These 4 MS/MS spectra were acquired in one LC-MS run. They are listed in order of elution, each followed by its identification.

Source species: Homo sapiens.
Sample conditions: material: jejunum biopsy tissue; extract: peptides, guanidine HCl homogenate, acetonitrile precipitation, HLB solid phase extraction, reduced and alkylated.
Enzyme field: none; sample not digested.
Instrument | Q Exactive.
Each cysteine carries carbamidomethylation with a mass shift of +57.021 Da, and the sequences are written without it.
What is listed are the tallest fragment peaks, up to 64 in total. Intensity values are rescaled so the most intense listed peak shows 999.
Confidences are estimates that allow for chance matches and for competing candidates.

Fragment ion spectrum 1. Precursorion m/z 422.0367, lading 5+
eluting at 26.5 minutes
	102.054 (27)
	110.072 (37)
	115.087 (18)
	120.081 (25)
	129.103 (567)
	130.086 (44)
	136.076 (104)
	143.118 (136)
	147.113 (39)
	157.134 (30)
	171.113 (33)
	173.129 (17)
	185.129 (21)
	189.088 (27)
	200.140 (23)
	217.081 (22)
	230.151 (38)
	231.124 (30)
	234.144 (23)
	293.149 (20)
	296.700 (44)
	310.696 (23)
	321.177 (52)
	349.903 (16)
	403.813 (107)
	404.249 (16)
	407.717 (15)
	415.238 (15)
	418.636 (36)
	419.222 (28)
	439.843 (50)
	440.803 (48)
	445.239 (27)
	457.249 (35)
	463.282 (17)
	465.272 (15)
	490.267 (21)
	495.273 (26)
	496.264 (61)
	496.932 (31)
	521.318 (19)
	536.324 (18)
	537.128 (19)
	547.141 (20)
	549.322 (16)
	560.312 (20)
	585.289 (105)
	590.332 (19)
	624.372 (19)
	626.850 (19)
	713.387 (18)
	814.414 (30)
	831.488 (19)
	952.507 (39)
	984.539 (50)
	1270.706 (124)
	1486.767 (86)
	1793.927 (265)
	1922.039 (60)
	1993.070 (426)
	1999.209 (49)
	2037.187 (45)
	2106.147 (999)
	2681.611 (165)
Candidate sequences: {"LAKHAVSEGTKAVTKYTSSK": 0.99}
Matched peaks:
	102.054 (27) (imm E)
	110.072 (37) (imm H)
	115.087 (18) (unassigned)
	120.081 (25) (unassigned)
	129.103 (567) (y1-H2O)
	130.086 (44) (y1-NH3)
	136.076 (104) (imm Y)
	143.118 (136) (unassigned)
	147.113 (39) (y1)
	157.134 (30) (a2)
	171.113 (33) (unassigned)
	173.129 (17) (unassigned)
	185.129 (21) (b2)
	189.088 (27) (unassigned)
	200.140 (23) (unassigned)
	217.081 (22) (unassigned)
	230.151 (38) (unassigned)
	231.124 (30) (unassigned)
	234.144 (23) (y2)
	293.149 (20) (y5++)
	296.700 (44) (unassigned)
	310.696 (23) (b6++)
	321.177 (52) (y3)
	349.903 (16) (unassigned)
	403.813 (107) (unassigned)
	404.249 (16) (unassigned)
	407.717 (15) (y7++)
	415.238 (15) (unassigned)
	418.636 (36) (precursor-NH3^5)
	419.222 (28) (unassigned)
	439.843 (50) (unassigned)
	440.803 (48) (unassigned)
	445.239 (27) (unassigned)
	457.249 (35) (y8++)
	463.282 (17) (unassigned)
	465.272 (15) (b14+++)
	490.267 (21) (unassigned)
	495.273 (26) (unassigned)
	496.264 (61) (y14+++)
	496.932 (31) (unassigned)
	521.318 (19) (b5)
	536.324 (18) (unassigned)
	537.128 (19) (unassigned)
	547.141 (20) (unassigned)
	549.322 (16) (unassigned)
	560.312 (20) (unassigned)
	585.289 (105) (y5)
	590.332 (19) (unassigned)
	624.372 (19) (unassigned)
	626.850 (19) (y12-H2O++)
	713.387 (18) (y6)
	814.414 (30) (unassigned)
	831.488 (19) (unassigned)
	952.507 (39) (y18-H2O++)
	984.539 (50) (y9)
	1270.706 (124) (y12)
	1486.767 (86) (y14)
	1793.927 (265) (y17)
	1922.039 (60) (y18)
	1993.070 (426) (y19)
	1999.209 (49) (unassigned)
	2037.187 (45) (unassigned)
	2106.147 (999) (precursor)
	2681.611 (165) (unassigned)

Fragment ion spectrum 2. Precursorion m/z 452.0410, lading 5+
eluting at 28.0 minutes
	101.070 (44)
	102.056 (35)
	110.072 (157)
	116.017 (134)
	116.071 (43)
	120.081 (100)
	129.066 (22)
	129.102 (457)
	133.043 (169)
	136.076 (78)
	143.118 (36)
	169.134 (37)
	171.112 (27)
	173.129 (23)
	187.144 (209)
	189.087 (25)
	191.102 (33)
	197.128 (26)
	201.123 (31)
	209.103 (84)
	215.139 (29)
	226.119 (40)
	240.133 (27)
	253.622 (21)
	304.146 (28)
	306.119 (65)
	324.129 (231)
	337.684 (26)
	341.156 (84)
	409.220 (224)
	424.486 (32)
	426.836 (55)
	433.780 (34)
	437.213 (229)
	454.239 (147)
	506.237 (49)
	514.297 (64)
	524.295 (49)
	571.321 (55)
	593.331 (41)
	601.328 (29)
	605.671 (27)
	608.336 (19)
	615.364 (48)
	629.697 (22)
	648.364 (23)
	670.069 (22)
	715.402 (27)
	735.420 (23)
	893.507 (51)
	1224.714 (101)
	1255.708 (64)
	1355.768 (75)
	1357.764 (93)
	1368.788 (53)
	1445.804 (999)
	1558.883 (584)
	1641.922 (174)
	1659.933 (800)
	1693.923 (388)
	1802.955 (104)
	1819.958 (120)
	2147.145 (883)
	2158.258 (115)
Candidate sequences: {"HADICTLSEKERQIKKQTA": 0.90}
Matched peaks:
	101.070 (44) (imm Q)
	102.056 (35) (imm E)
	110.072 (157) (imm H)
	116.017 (134) (unassigned)
	116.071 (43) (unassigned)
	120.081 (100) (unassigned)
	129.066 (22) (unassigned)
	129.102 (457) (unassigned)
	133.043 (169) (imm C(cam))
	136.076 (78) (unassigned)
	143.118 (36) (unassigned)
	169.134 (37) (unassigned)
	171.112 (27) (unassigned)
	173.129 (23) (int LS-CO)
	187.144 (209) (int TL-CO)
	189.087 (25) (unassigned)
	191.102 (33) (y2)
	197.128 (26) (int TL-H2O)
	201.123 (31) (int LS)
	209.103 (84) (b2)
	215.139 (29) (int TL)
	226.119 (40) (unassigned)
	240.133 (27) (unassigned)
	253.622 (21) (unassigned)
	304.146 (28) (unassigned)
	306.119 (65) (b3-H2O)
	324.129 (231) (b3)
	337.684 (26) (unassigned)
	341.156 (84) (unassigned)
	409.220 (224) (a4)
	424.486 (32) (unassigned)
	426.836 (55) (unassigned)
	433.780 (34) (unassigned)
	437.213 (229) (b4)
	454.239 (147) (unassigned)
	506.237 (49) (unassigned)
	514.297 (64) (unassigned)
	524.295 (49) (unassigned)
	571.321 (55) (unassigned)
	593.331 (41) (unassigned)
	601.328 (29) (unassigned)
	605.671 (27) (unassigned)
	608.336 (19) (unassigned)
	615.364 (48) (y10++)
	629.697 (22) (unassigned)
	648.364 (23) (unassigned)
	670.069 (22) (unassigned)
	715.402 (27) (unassigned)
	735.420 (23) (unassigned)
	893.507 (51) (unassigned)
	1224.714 (101) (unassigned)
	1255.708 (64) (unassigned)
	1355.768 (75) (unassigned)
	1357.764 (93) (unassigned)
	1368.788 (53) (unassigned)
	1445.804 (999) (y12)
	1558.883 (584) (y13)
	1641.922 (174) (y14-H2O)
	1659.933 (800) (y14)
	1693.923 (388) (unassigned)
	1802.955 (104) (y15-NH3)
	1819.958 (120) (y15)
	2147.145 (883) (unassigned)
	2158.258 (115) (unassigned)

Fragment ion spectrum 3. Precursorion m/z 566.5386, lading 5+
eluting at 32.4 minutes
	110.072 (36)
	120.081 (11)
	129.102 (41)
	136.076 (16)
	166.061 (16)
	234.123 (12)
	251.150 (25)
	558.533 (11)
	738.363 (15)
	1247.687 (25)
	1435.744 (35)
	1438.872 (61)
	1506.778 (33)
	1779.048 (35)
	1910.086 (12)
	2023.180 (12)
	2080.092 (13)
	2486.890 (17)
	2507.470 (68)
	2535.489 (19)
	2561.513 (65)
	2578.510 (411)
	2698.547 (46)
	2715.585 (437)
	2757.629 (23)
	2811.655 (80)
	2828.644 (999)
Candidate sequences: {"IHAKRVTIMPKDIQLARRIRGERA": 0.90}
Matched peaks:
	110.072 (36) (imm H)
	120.081 (11) (unassigned)
	129.102 (41) (unassigned)
	136.076 (16) (unassigned)
	166.061 (16) (unassigned)
	234.123 (12) (unassigned)
	251.150 (25) (b2)
	558.533 (11) (unassigned)
	738.363 (15) (unassigned)
	1247.687 (25) (unassigned)
	1435.744 (35) (unassigned)
	1438.872 (61) (y12)
	1506.778 (33) (unassigned)
	1779.048 (35) (y15)
	1910.086 (12) (y16)
	2023.180 (12) (y17)
	2080.092 (13) (unassigned)
	2486.890 (17) (unassigned)
	2507.470 (68) (y21)
	2535.489 (19) (unassigned)
	2561.513 (65) (y22-NH3)
	2578.510 (411) (y22)
	2698.547 (46) (y23-NH3)
	2715.585 (437) (y23)
	2757.629 (23) (unassigned)
	2811.655 (80) (unassigned)
	2828.644 (999) (unassigned)

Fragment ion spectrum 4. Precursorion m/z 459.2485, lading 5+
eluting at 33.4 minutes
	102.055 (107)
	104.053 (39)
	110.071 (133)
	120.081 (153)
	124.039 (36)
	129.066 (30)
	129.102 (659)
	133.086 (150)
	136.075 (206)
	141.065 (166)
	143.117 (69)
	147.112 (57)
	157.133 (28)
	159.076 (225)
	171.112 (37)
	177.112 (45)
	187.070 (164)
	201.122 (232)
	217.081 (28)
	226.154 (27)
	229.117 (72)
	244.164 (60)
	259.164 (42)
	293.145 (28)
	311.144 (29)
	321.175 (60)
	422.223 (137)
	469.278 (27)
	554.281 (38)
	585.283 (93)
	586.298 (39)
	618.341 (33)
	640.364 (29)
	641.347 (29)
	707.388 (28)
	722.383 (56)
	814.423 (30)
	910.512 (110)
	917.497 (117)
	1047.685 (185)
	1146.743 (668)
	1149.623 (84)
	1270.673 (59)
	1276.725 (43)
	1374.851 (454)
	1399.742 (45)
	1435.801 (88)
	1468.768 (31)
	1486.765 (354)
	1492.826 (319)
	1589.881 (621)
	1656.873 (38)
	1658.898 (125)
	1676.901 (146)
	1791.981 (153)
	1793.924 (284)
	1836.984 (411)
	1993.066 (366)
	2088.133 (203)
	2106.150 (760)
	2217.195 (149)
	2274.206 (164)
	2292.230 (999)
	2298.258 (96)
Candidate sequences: {"GELAKHAVSEGTKAVTKYTSSK": 0.99}
Matched peaks:
	102.055 (107) (imm E)
	104.053 (39) (unassigned)
	110.071 (133) (imm H)
	120.081 (153) (unassigned)
	124.039 (36) (unassigned)
	129.066 (30) (unassigned)
	129.102 (659) (y1-H2O)
	133.086 (150) (unassigned)
	136.075 (206) (imm Y)
	141.065 (166) (unassigned)
	143.117 (69) (unassigned)
	147.112 (57) (y1)
	157.133 (28) (unassigned)
	159.076 (225) (a2)
	171.112 (37) (unassigned)
	177.112 (45) (unassigned)
	187.070 (164) (b2)
	201.122 (232) (unassigned)
	217.081 (28) (unassigned)
	226.154 (27) (unassigned)
	229.117 (72) (unassigned)
	244.164 (60) (unassigned)
	259.164 (42) (unassigned)
	293.145 (28) (y5++)
	311.144 (29) (unassigned)
	321.175 (60) (y3)
	422.223 (137) (y4)
	469.278 (27) (unassigned)
	554.281 (38) (unassigned)
	585.283 (93) (y5)
	586.298 (39) (unassigned)
	618.341 (33) (b6-H2O)
	640.364 (29) (unassigned)
	641.347 (29) (y18+++)
	707.388 (28) (b7)
	722.383 (56) (unassigned)
	814.423 (30) (y7)
	910.512 (110) (unassigned)
	917.497 (117) (unassigned)
	1047.685 (185) (unassigned)
	1146.743 (668) (unassigned)
	1149.623 (84) (unassigned)
	1270.673 (59) (unassigned)
	1276.725 (43) (unassigned)
	1374.851 (454) (unassigned)
	1399.742 (45) (y13)
	1435.801 (88) (unassigned)
	1468.768 (31) (y14-H2O)
	1486.765 (354) (y14)
	1492.826 (319) (unassigned)
	1589.881 (621) (unassigned)
	1656.873 (38) (y16)
	1658.898 (125) (unassigned)
	1676.901 (146) (unassigned)
	1791.981 (153) (unassigned)
	1793.924 (284) (y17)
	1836.984 (411) (unassigned)
	1993.066 (366) (y19)
	2088.133 (203) (y20-H2O)
	2106.150 (760) (y20)
	2217.195 (149) (y21-H2O)
	2274.206 (164) (unassigned)
	2292.230 (999) (unassigned)
	2298.258 (96) (unassigned)